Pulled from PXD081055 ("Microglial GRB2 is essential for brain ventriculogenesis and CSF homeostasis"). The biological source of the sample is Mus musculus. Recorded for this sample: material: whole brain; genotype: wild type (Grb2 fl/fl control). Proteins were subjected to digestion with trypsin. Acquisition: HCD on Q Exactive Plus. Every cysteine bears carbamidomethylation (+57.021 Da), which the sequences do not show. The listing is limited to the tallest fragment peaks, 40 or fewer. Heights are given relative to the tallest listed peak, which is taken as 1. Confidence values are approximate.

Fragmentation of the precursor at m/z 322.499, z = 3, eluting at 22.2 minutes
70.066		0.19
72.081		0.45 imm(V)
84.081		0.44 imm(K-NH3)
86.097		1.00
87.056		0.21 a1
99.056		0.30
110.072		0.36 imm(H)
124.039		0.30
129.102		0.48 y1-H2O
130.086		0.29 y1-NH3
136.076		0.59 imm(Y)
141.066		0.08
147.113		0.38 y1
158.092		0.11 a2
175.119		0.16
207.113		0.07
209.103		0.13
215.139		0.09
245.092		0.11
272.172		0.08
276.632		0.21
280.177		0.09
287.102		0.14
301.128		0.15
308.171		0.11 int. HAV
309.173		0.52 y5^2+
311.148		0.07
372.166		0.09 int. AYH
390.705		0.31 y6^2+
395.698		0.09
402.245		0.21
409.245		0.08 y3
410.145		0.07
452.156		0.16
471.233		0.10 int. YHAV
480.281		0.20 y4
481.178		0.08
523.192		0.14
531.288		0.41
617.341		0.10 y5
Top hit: NAYHAVYK (prob. 99%)
Modified residues: none | Formula: C45H64N12O12 | Matched intensity: 53% | Bond coverage: 5 of 7 | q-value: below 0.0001 | Stretches of unproven order: N1-A2, V6-Y7